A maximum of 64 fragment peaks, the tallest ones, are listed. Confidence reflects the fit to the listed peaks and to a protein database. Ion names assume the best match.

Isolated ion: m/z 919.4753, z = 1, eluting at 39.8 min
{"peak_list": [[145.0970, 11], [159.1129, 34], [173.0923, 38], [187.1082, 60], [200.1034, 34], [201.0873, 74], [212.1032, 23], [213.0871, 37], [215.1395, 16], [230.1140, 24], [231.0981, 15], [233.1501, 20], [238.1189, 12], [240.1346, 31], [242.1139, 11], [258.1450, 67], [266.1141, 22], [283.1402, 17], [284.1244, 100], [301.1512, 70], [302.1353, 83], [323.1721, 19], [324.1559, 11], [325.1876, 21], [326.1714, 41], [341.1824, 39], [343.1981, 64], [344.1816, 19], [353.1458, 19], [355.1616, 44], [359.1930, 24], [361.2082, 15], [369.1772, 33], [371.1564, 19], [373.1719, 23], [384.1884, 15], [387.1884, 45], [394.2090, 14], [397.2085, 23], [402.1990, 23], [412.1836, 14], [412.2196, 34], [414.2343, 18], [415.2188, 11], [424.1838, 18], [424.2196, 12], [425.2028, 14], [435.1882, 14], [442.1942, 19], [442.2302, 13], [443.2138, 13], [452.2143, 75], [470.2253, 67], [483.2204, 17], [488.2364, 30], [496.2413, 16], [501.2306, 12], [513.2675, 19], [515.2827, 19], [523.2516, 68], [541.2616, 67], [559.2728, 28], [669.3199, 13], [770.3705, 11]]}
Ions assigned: 159.11 is a2, 187.11 is b2, 215.14 is y2-H2O, 233.15 is y2, 258.15 is b3, 283.14 is internal-TAQ-H2O, 284.12 is internal-AET-H2O, 301.15 is internal-TAQ, 302.14 is internal-AET, 343.20 is y3-H2O, 359.19 is a4, 361.21 is y3, 369.18 is b4-H2O, 373.17 is internal-AETA, 387.19 is b4, 402.20 is internal-TAQT, 414.23 is y4-H2O, 415.22 is y4-NH3, 470.23 is b5-H2O, 488.24 is b5, 515.28 is y5-H2O, 541.26 is b6-H2O, 559.27 is b6, 669.32 is b7-H2O, 770.37 is b8-H2O
ID: SVAETAQTI
Probability: 99%
Monoisotopic mass: 918.4658 Da | Intensity explained: 50% | Backbone bonds with an ion: 6 of 8 | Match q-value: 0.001 | Neutral mass: 918.468 Da | Order not shown by the fragments: S1-V2, T8-I9

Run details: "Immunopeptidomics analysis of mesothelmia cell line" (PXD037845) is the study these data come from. Organism of origin: Homo sapiens. No protease was added before measurement. For these measurements the instrument was Orbitrap Fusion.